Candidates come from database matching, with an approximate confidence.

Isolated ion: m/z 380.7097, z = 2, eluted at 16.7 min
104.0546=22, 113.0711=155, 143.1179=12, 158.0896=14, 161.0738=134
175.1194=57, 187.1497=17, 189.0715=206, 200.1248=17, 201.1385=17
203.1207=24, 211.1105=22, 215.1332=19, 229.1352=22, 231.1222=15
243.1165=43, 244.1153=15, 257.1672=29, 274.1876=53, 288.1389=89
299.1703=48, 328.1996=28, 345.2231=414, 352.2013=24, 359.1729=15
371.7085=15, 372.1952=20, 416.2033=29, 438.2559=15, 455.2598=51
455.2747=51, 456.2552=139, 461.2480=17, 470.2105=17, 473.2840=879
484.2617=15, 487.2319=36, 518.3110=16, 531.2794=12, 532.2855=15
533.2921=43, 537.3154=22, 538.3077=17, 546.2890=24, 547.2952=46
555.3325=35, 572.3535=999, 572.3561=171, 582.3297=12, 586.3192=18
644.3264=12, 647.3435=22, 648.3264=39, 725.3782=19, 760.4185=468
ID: GMVQAVR
Reliability: near certain
PTMs: none
Formula: C31H57N11O9S
Matched intensity: 79%
Measured neutral mass: 759.405 Da
Identified fragments: [(104.0546, "imm M"), (158.0896, "y1-NH3"), (161.0738, "a2"), (175.1194, "y1"), (189.0715, "b2"), (274.1876, "y2"), (288.1389, "b3"), (299.1703, "internal VQA"), (328.1996, "y3-NH3"), (345.2231, "y3"), (352.2013, "y6++"), (359.1729, "internal MVQ"), (371.7085, "p-H2O++"), (372.1952, "p-NH3++"), (416.2033, "b4"), (455.2747, "y4-H2O"), (456.2552, "y4-NH3"), (470.2105, "b5-NH3"), (473.2840, "y4"), (487.2319, "b5"), (555.3325, "y5-NH3"), (572.3535, "y5"), (760.4185, "p")]

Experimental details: enzyme=trypsin.